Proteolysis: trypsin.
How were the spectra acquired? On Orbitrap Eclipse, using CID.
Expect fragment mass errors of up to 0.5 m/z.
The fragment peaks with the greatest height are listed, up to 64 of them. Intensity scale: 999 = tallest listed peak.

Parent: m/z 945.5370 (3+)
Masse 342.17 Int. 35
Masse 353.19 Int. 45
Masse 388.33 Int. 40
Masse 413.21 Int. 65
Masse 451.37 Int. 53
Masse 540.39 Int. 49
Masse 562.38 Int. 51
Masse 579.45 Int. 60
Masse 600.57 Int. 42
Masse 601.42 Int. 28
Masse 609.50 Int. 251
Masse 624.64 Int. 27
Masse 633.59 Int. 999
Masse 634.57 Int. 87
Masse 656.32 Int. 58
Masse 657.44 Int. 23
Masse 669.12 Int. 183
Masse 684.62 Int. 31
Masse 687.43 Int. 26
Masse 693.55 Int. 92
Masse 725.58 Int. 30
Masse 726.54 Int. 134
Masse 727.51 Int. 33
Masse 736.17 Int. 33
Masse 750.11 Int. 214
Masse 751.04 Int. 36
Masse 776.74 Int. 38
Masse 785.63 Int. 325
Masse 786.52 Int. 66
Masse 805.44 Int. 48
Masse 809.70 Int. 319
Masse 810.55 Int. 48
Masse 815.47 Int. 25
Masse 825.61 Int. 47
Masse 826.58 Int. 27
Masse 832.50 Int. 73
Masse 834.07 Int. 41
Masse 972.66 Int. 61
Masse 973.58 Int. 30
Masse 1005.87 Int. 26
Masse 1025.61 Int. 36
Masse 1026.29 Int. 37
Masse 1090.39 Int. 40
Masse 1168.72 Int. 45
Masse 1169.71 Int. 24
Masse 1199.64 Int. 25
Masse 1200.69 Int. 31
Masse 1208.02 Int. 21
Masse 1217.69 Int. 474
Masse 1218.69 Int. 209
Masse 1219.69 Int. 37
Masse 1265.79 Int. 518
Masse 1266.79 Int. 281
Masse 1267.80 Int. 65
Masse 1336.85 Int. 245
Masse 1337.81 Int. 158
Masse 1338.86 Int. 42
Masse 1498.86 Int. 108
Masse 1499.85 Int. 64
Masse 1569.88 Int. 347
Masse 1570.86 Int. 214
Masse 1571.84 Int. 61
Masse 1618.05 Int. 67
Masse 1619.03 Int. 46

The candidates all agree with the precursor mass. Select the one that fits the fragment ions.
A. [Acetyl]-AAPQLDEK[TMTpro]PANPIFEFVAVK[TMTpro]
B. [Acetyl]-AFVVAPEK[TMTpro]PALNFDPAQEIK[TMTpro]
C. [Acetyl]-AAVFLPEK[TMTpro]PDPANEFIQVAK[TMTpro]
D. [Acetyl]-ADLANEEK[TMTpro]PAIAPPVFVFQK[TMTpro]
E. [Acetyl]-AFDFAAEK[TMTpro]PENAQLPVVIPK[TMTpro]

(D)
Matched b and y ions per candidate: 4 for A, 2 for B, 2 for C, 27 for D and 4 for E.

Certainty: near certain
Fragment matches: 451.37 y1, 579.45 y2, 726.54 y3, 825.61 y4, 972.66 y5, 1168.72 y7, 1265.79 y8, 633.59 y8^2+, 1336.85 y9, 669.12 y9^2+, 725.58 y10^2+, 1618.05 y12, 809.70 y12^2+, 1025.61 y13^2+, 1090.39 y14^2+, 342.17 b3, 413.21 b4, 656.32 b6, 1217.69 b8, 609.50 b8^2+, 693.55 b10^2+, 1498.86 b11, 750.11 b11^2+, 1569.88 b12, 785.63 b12^2+, 834.07 b13^2+, 562.38 y2-NH3, 1199.64 b8-H2O, 1200.69 b8-NH3, 657.44 b6 M+1, 727.51 y3 M+1, 826.58 y4 M+1, 973.58 y5 M+1, 1169.71 y7 M+1, 1218.69 b8 M+1, 1266.79 y8 M+1, 1337.81 y9 M+1, 1499.85 b11 M+1, 1570.86 b12 M+1, 1619.03 y12 M+1